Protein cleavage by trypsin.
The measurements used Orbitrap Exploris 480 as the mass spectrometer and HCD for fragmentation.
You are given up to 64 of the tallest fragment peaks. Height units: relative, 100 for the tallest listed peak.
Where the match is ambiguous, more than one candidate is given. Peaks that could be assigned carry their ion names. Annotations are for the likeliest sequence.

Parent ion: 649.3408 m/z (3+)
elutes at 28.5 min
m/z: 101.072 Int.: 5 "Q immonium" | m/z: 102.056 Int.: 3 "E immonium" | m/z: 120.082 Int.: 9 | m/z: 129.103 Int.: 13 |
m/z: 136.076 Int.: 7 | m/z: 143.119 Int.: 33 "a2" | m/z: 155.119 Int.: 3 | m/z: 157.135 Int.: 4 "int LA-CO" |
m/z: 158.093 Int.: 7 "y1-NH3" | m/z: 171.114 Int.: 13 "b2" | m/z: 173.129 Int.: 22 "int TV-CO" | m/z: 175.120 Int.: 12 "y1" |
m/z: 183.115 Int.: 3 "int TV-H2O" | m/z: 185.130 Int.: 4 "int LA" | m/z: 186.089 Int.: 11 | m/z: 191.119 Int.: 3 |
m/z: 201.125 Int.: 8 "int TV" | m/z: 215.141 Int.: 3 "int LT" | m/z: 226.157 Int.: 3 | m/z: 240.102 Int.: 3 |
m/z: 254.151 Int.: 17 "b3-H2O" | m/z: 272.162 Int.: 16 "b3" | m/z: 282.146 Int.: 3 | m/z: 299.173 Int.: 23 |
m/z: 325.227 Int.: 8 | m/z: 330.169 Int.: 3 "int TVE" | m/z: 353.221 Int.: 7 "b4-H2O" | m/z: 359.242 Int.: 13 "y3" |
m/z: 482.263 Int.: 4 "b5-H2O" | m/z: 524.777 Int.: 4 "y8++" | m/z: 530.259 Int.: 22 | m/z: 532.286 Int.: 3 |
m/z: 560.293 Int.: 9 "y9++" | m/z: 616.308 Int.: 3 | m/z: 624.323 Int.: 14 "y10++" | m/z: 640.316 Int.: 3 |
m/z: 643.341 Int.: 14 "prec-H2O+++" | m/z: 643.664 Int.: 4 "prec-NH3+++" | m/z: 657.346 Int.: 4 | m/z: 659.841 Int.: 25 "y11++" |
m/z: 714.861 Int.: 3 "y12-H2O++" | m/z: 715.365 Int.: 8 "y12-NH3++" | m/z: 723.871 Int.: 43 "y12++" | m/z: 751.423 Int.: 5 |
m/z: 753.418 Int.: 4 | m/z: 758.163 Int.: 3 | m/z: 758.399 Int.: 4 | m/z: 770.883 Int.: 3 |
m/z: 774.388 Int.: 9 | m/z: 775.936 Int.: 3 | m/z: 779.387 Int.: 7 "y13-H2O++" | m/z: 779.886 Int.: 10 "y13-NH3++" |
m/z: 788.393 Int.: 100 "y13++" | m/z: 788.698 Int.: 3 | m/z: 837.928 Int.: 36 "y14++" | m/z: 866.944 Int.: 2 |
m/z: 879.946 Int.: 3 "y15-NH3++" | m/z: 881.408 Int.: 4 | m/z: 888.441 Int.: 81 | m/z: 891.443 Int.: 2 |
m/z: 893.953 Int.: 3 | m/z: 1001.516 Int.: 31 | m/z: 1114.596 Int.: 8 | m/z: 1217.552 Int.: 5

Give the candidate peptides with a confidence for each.
GLTVEQAQAMTRWDLAR [confident]

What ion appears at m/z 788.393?
The identity of the m/z 788.393 peak is y13++: the last 13 residues (EQAQAMTRWDLAR), charge 2+.